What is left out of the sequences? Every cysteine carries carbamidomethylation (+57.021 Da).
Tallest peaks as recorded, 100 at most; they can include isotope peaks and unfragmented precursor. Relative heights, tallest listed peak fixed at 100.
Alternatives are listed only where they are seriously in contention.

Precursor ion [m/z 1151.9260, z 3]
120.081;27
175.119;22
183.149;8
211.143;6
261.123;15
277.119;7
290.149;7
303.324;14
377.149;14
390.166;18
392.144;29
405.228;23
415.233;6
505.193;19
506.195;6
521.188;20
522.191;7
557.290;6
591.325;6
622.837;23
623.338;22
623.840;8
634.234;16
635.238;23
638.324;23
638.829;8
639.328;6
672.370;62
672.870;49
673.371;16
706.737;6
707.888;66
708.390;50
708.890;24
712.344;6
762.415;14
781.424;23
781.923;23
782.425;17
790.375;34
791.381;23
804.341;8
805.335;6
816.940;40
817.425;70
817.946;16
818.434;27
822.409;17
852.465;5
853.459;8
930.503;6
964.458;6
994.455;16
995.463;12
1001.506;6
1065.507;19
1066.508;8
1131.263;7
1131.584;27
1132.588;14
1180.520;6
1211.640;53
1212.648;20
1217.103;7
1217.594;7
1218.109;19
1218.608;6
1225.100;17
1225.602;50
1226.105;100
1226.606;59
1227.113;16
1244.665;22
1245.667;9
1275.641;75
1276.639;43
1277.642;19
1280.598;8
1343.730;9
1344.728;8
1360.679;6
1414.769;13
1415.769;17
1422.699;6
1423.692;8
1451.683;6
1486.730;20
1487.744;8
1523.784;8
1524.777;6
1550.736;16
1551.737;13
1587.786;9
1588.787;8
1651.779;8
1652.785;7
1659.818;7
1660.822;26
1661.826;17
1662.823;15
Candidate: FPIGISFPAGSGLVAFAAVTGAM(ox)PLTM(ox)PESVMVR
Estimated probability: 0.95
Formula: C157H249N37O44S3
Calculated monoisotopic mass: 3452.7546 Da
Precursor error: +0.4 ppm
Intensity explained: 51%
Cleavages seen: 16 of 33
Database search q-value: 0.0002
Ion assignments:
imm(F): 120.081
y1: 175.119
internal-AFA: 290.149
internal-TGAM(ox): 377.149
y3: 405.228
b4: 415.233
y5: 591.325
y11²⁺: 638.324
y11²⁺ iso1: 638.829
y11²⁺ iso2: 639.328
b7: 762.415
y7: 817.425
y7 iso1: 818.434
b9: 930.503
y8: 964.458
y9-CH4SO: 1001.506
y9: 1065.507
y9 iso1: 1066.508
b12: 1131.584
b12 iso1: 1132.588
y11-CH4SO: 1211.640
y11-CH4SO iso1: 1212.648
y24-H2O²⁺: 1225.100
y24-NH3²⁺: 1225.602
y24-NH3²⁺ iso1: 1226.105
y24-NH3²⁺ iso2: 1226.606
y24-NH3²⁺ iso3: 1227.113
b13: 1244.665
b13 iso1: 1245.667
y11: 1275.641
y11 iso1: 1276.639
y11 iso2: 1277.642
b14: 1343.730
b14 iso1: 1344.728
b15: 1414.769
b15 iso1: 1415.769
y14-CH4SO: 1486.730
y14-CH4SO iso1: 1487.744
y14: 1550.736
y14 iso1: 1551.737
y15-CH4SO: 1587.786
y15-CH4SO iso1: 1588.787
y15: 1651.779
y15 iso1: 1652.785

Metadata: Recorded for this sample: organism: microbial mat metagenome (Epsilon- and Gammaproteobacteria); material: filamentous microbial biofilm; setting: shallow-water marine gas vent, about 3 m depth; extract: total protein, Laemmli buffer and urea, in-gel trypsin digest; method: label-free nanoLC-MS/MS, C18, Q Exactive HF, data-dependent acquisition. The sample was digested using trypsin.